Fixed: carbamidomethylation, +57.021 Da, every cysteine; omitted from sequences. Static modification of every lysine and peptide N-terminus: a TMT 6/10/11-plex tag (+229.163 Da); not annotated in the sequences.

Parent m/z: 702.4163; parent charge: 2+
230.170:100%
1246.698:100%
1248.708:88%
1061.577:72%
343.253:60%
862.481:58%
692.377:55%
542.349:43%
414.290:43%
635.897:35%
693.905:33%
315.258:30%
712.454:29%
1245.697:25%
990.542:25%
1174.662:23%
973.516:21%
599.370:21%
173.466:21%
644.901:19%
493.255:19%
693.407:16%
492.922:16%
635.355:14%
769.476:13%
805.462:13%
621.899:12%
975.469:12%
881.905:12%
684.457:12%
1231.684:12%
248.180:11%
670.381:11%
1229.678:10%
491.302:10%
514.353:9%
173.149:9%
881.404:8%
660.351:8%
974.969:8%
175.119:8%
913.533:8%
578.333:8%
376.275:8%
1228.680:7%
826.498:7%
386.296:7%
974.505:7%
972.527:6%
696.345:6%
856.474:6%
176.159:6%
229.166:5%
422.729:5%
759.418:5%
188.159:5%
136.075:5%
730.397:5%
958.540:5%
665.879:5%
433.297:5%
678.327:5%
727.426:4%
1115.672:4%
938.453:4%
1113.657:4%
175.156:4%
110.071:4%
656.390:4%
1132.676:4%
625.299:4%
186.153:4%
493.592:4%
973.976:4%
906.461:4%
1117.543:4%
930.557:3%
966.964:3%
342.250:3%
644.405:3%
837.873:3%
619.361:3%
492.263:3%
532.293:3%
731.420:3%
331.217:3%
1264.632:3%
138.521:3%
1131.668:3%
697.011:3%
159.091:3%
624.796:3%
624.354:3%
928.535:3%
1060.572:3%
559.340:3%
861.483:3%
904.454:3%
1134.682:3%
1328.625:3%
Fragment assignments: tag ion = 230.17 | a1+ = 315.26 | b1+ = 343.25 | a2+ = 386.30 | b2+ = 414.29 | y2+ = 491.30 | a3+ = 514.35 | b3+ = 542.35 | internal GGSK = 559.34 | y3+ = 578.33 | b4+ = 599.37 | y4+ = 635.36 | b9++ = 635.90 | a5+ = 684.46 | y5+ = 692.38 | prec-H2O++ = 693.41 | prec-NH3++ = 693.91 | b5+ = 712.45 | b6+ = 769.48 | y6+ = 805.46 | b7+ = 826.50 | y7+ = 862.48 | b8+ = 913.53 | y8-H2O+ = 972.53 | y8-NH3+ = 973.52 | y8+ = 990.54 | y9+ = 1061.58
Peptide candidates:
#1 LAQGLGGSKD (prob. 0.99)
Modifications: only the fixed ones; Calculated mass: 1402.8186 Da; Precursor error: -0.4 ppm; Explained intensity: 54%; Bonds covered: 9 of 9; Protein: Uncharacterized protein (CTHT_0063700, G0SEG8); Organism: Chaetomium thermophilum; Precursor neutral mass: 1402.818 Da

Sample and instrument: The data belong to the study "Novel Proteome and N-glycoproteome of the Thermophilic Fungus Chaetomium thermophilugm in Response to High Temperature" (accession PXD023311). Species: Thermochaetoides thermophila. Recorded for this sample: strain: CGMCC 3.17990; material: mycelium; medium: CCM medium; time: 3 days growth; temperature: 30, 50 and 55 °C mixed in one TMT set; fraction: 8. enzyme=trypsin. Instrument: Q Exactive Plus (fragmentation by HCD).